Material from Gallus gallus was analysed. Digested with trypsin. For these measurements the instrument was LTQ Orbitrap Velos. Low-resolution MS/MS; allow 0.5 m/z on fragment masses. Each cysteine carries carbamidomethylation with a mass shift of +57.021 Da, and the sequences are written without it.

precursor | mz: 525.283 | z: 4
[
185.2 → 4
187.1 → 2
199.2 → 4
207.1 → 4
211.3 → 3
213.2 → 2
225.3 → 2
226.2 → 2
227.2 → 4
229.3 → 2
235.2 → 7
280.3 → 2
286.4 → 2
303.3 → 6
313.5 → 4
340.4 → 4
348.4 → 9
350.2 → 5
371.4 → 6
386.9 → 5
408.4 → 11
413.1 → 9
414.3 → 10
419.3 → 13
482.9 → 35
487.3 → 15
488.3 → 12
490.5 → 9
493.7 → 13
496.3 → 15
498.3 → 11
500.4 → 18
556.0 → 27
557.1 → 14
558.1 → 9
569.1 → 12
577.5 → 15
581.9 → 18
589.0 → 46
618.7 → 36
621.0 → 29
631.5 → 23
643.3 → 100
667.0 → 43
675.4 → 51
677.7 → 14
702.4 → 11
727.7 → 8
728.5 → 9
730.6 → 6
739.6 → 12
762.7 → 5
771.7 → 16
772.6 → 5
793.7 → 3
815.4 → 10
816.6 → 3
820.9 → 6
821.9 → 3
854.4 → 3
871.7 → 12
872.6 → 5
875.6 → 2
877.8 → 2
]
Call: KVETVSTLEM(+15.99)HVATQRPR (confident, 99%)
Formula: C88H152N28O29S; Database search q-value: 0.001; Protein match: Marker of proliferation Ki-67 (MKI67, A0A8V0XI12); Species: Gallus gallus; Residues the ladder does not order: K1-E3, S6-T7, E9-M10, H11-V12, A13-R18
Peak labels: 414.3 y(7)^2+ or y(10)^3+, 482.9 y(8)^2+, 621.0 y(10)^2+, 677.7 y(11)^2+, 728.5 y(6), 771.7 y(13)^2+, 820.9 y(14)^2+, 871.7 y(15)^2+